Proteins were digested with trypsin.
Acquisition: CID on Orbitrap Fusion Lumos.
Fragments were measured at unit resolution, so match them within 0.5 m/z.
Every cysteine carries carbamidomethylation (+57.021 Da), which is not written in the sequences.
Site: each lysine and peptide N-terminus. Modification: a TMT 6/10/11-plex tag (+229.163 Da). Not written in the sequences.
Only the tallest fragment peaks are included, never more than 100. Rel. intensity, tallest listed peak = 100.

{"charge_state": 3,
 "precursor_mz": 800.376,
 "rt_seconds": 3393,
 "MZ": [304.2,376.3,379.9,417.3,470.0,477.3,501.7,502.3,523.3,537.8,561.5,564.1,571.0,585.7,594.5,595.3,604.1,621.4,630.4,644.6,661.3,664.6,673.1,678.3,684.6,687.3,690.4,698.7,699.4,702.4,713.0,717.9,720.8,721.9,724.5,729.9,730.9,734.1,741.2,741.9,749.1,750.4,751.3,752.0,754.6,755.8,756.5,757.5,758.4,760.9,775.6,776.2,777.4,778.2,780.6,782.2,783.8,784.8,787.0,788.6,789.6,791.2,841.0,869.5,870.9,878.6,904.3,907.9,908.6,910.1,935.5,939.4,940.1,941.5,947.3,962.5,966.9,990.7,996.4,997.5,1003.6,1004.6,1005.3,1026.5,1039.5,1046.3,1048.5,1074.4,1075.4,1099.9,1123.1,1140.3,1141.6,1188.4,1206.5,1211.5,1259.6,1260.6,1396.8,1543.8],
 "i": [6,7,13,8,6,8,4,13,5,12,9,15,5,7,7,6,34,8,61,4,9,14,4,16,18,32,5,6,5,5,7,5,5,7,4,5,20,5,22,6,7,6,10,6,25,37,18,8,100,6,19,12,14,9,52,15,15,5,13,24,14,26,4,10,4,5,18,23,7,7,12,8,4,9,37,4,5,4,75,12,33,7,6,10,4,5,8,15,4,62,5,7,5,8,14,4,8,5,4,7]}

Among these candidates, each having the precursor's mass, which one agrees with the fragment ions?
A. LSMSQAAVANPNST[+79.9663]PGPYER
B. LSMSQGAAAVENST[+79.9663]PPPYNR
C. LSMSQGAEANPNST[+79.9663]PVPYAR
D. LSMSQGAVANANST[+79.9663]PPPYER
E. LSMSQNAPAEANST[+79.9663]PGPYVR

Candidate D: LSMSQGAVANANST[+79.9663]PPPYER. Matched b and y fragment ions: 7 for A, 6 for B, 5 for C, 21 for D and 6 for E.

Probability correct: 90%
Other possibilities: LSMSQGAVANANS[+79.9663]TPPPYER - 10%
Explained peaks (best match): 304.2 -> y2; 379.9 -> y6++; 417.3 -> b6++; 502.3 -> b8++; 537.8 -> b9++; 564.1 -> y4; 630.4 -> b11++; 661.3 -> y5; 678.3 -> b12-H2O++; 687.3 -> b12++; 698.7 -> y12++; 730.9 -> b13++; 741.2 -> y6-NH3; 758.4 -> y6; 776.2 -> b5; 783.8 -> y14++; 869.5 -> b16-H3PO4++; 870.9 -> y17-H3PO4++; 904.3 -> b7; 939.4 -> y7; 966.9 -> b17++; 1003.6 -> b8; 1004.6 -> b8 isotope; 1026.5 -> y8; 1048.5 -> b18++; 1074.4 -> b9; 1075.4 -> b9 isotope; 1140.3 -> y9; 1188.4 -> b10; 1211.5 -> y10; 1259.6 -> b11; 1260.6 -> b11 isotope; 1543.8 -> b14-H3PO4